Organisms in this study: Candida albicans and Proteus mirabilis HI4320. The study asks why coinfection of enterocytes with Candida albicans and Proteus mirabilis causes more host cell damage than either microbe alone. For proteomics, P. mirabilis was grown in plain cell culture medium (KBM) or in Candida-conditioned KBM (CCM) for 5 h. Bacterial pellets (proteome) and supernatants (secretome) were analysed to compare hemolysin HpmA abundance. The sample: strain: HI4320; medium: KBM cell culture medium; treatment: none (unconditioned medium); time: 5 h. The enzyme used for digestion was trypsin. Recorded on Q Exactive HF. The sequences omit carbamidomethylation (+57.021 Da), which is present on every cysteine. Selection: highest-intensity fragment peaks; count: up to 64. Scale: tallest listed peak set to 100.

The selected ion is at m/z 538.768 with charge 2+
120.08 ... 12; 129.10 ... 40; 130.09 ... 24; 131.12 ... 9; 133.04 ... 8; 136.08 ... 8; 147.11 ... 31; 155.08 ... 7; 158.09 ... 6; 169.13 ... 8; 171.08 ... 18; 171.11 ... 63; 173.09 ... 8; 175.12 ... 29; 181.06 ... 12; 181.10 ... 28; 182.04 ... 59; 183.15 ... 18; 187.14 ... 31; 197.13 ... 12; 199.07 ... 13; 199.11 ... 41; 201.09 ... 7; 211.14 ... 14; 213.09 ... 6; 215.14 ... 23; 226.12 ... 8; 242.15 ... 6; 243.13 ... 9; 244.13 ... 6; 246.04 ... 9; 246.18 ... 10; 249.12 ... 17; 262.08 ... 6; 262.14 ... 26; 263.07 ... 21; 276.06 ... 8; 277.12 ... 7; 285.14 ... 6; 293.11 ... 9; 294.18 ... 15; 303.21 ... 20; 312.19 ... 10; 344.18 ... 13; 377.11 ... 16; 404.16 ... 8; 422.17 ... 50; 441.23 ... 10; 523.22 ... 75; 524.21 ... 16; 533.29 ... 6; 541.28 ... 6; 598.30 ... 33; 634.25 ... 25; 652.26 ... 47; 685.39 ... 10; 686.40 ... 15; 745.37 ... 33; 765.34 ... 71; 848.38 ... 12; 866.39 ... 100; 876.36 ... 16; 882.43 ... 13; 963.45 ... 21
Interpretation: IPTLETCDK - secure
Molecular formula: C45H77N11O17S; Calculated monoisotopic mass: 1075.5220 Da; Intensity explained: 65%; Cleavages seen: 8 of 8; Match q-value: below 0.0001; Source protein: Chaperone protein DnaJ (dnaJ, B4F2V6); Location: 140-148; Organism: Proteus mirabilis; Precursor neutral mass: 1075.521 Da; Residues the ladder does not order: none
Assignments: 129.10 is y(1)-H2O | 130.09 is y(1)-NH3 | 133.04 is imm C(cam) | 147.11 is y(1) | 171.11 is int(PT-CO) | 181.10 is int(PT-H2O) | 183.15 is a(2) | 187.14 is int(TL-CO) | 197.13 is int(TL-H2O) | 199.11 is int(PT) | 211.14 is b(2) | 215.14 is int(TL) | 243.13 is int(LE) | 244.13 is y(2)-H2O | 262.08 is int(TC) | 262.14 is y(2) | 276.06 is int(CD) | 294.18 is b(3)-H2O | 312.19 is b(3) | 344.18 is int(TLE) | 377.11 is int(TCD) | 404.16 is y(3)-H2O | 422.17 is y(3) | 441.23 is int(PTLE) | 523.22 is y(4) | 634.25 is y(5)-H2O | 652.26 is y(5) | 765.34 is y(6) | 848.38 is y(7)-H2O | 866.39 is y(7) | 963.45 is y(8)
Likely interfering peptide: DM[+15.9949]LQAGVHFGHQTR/3 at m/z 538.26, with 175.12 is y(1) | 263.07 is b(2) | 541.28 is y(4) | 598.30 is y(5) | 745.37 is y(6) | 882.43 is y(7)